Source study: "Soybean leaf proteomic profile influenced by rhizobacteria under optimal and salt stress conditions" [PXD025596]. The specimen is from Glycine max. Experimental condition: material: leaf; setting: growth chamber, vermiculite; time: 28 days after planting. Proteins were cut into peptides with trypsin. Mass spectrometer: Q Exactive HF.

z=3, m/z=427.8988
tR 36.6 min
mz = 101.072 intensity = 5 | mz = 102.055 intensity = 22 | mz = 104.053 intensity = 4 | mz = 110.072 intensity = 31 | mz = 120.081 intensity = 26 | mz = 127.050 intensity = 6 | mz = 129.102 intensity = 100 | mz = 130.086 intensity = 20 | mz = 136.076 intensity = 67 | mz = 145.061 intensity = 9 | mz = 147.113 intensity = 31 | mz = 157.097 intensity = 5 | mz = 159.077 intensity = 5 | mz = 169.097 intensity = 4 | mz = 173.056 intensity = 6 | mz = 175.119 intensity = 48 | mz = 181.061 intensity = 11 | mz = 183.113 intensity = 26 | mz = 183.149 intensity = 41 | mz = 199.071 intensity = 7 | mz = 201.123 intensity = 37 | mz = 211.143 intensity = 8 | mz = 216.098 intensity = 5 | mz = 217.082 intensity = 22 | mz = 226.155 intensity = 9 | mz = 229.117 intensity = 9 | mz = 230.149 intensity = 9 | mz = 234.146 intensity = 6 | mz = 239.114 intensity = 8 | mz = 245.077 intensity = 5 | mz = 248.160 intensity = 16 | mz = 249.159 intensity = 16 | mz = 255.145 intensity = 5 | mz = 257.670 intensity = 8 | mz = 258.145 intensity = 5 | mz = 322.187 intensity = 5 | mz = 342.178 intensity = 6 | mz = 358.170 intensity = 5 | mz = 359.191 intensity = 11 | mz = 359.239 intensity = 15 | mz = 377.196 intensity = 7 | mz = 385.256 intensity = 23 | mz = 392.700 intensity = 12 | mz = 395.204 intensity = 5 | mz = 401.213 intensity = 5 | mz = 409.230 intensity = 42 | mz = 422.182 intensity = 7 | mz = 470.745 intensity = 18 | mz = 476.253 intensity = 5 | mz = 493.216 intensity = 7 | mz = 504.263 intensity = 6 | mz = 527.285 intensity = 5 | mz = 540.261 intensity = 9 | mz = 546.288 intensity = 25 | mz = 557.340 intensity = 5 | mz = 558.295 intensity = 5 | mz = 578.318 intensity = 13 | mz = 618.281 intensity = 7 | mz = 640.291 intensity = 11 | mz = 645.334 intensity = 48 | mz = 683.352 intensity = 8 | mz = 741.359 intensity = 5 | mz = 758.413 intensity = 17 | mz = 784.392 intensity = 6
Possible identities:
* EVIGVTHHPHR	99%
Modified residues: none | Chemical formula: C56H88N20O15 | Precursor mass error: +0.6 ppm | Intensity explained: 28% | Cleavages seen: 7 of 10 | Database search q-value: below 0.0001
Peak labels: 175.119 -> y1+, 409.230 -> y3+, 546.288 -> y4+, 683.352 -> y5+, 342.178 -> y5++, 784.392 -> y6+, 392.700 -> y6++, 470.745 -> y8++, 527.285 -> y9++, 229.117 -> b2+, 102.055 -> a1+, 201.123 -> a2+, 258.145 -> internal GVT, 395.204 -> internal GVTH, 110.072 -> imm H